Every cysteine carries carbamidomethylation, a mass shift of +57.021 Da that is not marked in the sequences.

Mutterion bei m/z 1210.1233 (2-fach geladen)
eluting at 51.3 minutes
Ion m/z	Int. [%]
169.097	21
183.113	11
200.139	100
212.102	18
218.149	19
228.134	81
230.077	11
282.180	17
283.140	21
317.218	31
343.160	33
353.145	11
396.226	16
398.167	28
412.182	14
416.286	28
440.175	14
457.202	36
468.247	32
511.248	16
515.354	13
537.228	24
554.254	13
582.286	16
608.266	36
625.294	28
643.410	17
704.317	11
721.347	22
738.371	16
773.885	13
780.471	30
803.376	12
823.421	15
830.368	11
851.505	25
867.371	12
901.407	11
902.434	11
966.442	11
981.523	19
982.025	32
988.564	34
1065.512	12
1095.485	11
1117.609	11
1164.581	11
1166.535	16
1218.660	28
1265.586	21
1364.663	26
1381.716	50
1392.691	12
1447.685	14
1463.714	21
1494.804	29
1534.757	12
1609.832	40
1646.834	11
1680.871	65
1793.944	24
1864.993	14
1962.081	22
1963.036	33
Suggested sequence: NIDNPALADIYTEHAHQVVVAK with an M+1 precursor
ID confidence: 90%
Modifications: none; Formula: C107H168N30O34; Explained intensity: 73%; Protein match: WD repeat-containing protein 1 (WDR1, O75083); Protein's organism: Homo sapiens; Observed mass: 2418.232 Da (M+1 peak); Order taken from the database: N1-I2, A21-K22
Annotated peaks:
- a2+, 200.139
- b2+, 228.134
- y15+, 1680.871
- y12+, 1381.716
- y14+, 1609.832
- b4+, 457.202
- b6-NH3+, 608.266
- y9+, 988.564
- b3+, 343.160
- internal-PALAD, 468.247
- y18++ isotope, 982.025
- y3+, 317.218
- y7+, 780.471
- y13+, 1494.804
- b6+, 625.294
- internal-DNPA, 398.167
- y4+, 416.286
- y11+, 1218.660
- y8+, 851.505
- y16+, 1793.944
- b5-NH3+, 537.228
- b7-NH3+, 721.347
- internal-NPA, 283.140
- internal-PA, 169.097
- y18++, 981.523
- y2+, 218.149
- internal-NP, 212.102
- y6+, 643.410
- internal-PAL, 282.180
- internal-NPAL, 396.226
- b7+, 738.371
- y17+, 1864.993
- b4-NH3+, 440.175
- y5+, 515.354
- b5+, 554.254
- internal-DN, 230.077
- y10+, 1117.609

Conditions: Source species: Homo sapiens. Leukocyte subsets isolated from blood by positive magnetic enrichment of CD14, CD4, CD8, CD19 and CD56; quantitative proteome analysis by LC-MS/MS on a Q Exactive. Recorded for this sample: clinical group: rheumatoid arthritis; material: CD8+ T cells; treatment: tocilizumab; time: 4 months; method: LC-MS/MS Q Exactive. For digestion, trypsin was used. Fragmentation was done with HCD.